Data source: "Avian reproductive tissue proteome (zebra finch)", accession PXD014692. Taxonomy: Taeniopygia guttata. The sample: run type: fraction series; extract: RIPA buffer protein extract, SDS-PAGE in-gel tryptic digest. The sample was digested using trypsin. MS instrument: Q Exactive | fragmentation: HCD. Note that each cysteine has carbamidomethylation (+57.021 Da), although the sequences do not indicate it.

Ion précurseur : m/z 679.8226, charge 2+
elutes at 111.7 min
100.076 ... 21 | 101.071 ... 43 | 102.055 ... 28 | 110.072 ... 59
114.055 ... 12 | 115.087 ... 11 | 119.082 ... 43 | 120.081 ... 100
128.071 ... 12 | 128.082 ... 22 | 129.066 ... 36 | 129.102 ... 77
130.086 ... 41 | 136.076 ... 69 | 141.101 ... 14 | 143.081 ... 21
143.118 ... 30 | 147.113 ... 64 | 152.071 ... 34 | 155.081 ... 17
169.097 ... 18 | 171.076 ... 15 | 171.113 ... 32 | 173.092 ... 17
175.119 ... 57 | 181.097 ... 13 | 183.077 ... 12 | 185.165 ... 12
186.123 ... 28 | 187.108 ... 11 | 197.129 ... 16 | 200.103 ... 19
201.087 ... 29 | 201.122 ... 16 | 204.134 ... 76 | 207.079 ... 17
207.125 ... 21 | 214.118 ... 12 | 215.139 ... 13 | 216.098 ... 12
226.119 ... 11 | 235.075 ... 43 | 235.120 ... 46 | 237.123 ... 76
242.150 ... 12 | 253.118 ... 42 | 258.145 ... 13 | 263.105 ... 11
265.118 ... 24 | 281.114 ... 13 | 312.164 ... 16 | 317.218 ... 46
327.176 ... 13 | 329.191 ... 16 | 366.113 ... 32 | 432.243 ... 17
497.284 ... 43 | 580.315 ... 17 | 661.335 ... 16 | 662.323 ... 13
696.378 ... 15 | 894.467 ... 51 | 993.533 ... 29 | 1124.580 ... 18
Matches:
* M(+15.99)SMVSNLLYER 98%
Mass error: -4.7 ppm
Observed mass: 1357.631 Da
Order not fixed by the main ion series: M1-S2, S5-L7, L8-E10
Ions assigned:
ion	m/z
immonium E	102.055
immonium Y	136.076
b2-64	171.076
y1	175.119
a2	207.079
b2	235.075
b3	366.113
y4	580.315
y7	894.467
y8	993.533
y9	1124.580